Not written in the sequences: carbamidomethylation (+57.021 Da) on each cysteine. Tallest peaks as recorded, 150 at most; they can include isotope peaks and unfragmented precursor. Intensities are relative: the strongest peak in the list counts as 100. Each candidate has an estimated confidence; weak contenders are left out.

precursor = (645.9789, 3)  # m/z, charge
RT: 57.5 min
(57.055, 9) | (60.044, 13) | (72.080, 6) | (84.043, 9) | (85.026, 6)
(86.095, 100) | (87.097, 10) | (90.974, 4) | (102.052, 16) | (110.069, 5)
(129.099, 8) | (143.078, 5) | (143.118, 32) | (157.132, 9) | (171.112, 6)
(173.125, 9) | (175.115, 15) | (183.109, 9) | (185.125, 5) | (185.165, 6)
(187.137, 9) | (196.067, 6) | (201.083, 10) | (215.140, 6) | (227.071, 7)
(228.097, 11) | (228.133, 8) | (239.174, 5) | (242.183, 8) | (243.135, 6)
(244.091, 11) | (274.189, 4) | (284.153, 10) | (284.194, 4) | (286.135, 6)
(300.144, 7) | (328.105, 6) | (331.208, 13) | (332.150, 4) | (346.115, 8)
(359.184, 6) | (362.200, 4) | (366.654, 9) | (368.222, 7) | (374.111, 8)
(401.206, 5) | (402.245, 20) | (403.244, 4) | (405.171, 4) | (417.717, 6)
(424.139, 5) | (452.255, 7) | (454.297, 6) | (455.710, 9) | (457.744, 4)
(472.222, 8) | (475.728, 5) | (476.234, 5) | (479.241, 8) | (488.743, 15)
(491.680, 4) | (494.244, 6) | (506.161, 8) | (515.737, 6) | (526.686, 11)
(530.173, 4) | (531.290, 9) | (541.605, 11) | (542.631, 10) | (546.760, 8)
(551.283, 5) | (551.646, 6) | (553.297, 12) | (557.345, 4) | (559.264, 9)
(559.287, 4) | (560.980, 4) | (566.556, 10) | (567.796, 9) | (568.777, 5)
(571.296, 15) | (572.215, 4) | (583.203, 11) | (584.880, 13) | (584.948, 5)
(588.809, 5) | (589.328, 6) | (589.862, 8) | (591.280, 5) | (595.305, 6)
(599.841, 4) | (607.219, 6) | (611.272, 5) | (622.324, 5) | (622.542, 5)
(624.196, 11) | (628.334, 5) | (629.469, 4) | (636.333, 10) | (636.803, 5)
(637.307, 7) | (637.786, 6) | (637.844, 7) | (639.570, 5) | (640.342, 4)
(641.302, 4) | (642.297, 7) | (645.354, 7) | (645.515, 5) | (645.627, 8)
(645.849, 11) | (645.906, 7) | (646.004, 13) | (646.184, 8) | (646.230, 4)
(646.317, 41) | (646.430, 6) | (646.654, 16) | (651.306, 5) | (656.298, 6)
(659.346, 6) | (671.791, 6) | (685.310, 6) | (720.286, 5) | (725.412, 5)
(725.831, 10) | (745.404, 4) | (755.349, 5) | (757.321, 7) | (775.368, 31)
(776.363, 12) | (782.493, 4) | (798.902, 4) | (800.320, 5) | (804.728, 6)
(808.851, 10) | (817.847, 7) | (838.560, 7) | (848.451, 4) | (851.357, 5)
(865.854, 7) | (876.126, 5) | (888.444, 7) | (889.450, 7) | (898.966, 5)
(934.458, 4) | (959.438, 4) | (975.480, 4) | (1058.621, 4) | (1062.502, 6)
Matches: {"GLIDATSSESSLEDEAGVR": 0.90}
PTMs: none; Molecular formula: C78H130N22O35; Precursor error: +4.1 ppm; Explained intensity: 27%; Backbone bonds with an ion: 11 of 18; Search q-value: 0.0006; Residues the ladder does not order: G1-L2, D4-E9, E13-D14
Fragment ions: Imm-S 60.044 | Imm-V 72.080 | Imm-E-H2O 84.043 | Imm-L/I 86.095 | a2 143.118 | b2 171.112 | y1 175.115 | int. AGV 228.133 | y2 274.189 | b3 284.194 | y3 331.208 | y4 402.245 | b5-H2O 452.255 | y9-H2O++ 479.241 | y5 531.290 | b6-H2O 553.297 | y7 775.368 | y16-H2O++ 817.847 | y8 888.444 | y8 13C 889.450 | y9 975.480 | y10 1062.502

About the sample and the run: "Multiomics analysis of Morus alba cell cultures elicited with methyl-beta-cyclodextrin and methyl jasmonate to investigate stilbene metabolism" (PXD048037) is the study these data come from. The sample was prepared from Morus alba. The sample: material: suspension culture cells; extract: total protein, phenol extraction, tryptic digest; time: 24 h. The proteins had been digested by trypsin. Instrument used: 6550 iFunnel Q-TOF LC/MS. Fragmentation used: CID.